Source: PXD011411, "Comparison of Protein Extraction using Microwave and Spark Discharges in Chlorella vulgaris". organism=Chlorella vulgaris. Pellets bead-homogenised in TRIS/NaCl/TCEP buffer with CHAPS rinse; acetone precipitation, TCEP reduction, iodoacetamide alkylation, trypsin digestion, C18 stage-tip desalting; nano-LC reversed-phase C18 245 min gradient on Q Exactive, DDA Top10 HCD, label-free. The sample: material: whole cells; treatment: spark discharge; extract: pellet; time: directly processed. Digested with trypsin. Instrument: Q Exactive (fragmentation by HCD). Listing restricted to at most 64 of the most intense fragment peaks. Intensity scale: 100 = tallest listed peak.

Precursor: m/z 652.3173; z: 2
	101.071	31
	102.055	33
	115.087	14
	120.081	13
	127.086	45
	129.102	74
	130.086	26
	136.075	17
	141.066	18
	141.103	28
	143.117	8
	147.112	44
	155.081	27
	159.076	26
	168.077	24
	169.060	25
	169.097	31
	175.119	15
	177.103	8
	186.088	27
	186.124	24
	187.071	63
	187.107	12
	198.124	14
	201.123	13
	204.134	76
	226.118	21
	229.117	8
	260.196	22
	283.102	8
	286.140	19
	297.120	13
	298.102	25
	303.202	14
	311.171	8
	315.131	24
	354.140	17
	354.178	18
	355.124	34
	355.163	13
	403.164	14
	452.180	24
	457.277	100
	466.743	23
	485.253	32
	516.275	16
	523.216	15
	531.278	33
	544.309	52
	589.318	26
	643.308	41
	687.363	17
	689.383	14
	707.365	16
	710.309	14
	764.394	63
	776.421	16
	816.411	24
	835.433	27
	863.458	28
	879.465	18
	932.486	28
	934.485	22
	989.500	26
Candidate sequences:
1. QGEGPAGYSPGVGK: 0.99
Modified residues: none | Molecular formula: C56H86N16O20 | Monoisotopic mass: 1302.6204 Da | Error: -0.3 ppm | Bonds covered: 11 of 13 | From protein: Chlorophyll a-b binding protein, chloroplastic (D9Q98_000506, A0A9D4TYD8) | Order not fixed by the main ion series: Q1-G2, P10-G11
Labelled peaks:
- 457.277: y5
- 204.134: y2
- 129.102: y1-18
- 187.071: internal GE
- 764.394: y8
- 544.309: y6
- 127.086: internal GP-28
- 147.112: y1
- 643.308: p-18^2
- 355.124: b4-17
- 102.055: Imm-E
- 169.097: internal PA
- 101.071: a1
- 932.486: y10
- 141.103: internal PA-28
- 186.088: b2
- 835.433: y9
- 155.081: internal GP
- 130.086: y1-17
- 989.500: y11
- 159.076: internal GE-28
- 169.060: b2-17
- 298.102: b3-17
- 452.180: b5-17
- 168.077: b2-18
- 186.124: y2-18
- 315.131: b3
- 466.743: y10^2
- 226.118: internal GPA
- 136.075: Imm-Y
- 354.140: b4-18
- 707.365: y7
- 523.216: b6-17
- 303.202: y3
- 297.120: b3-18
- 355.163: internal EGPA
- 187.107: y2-17
- 311.171: internal PGVG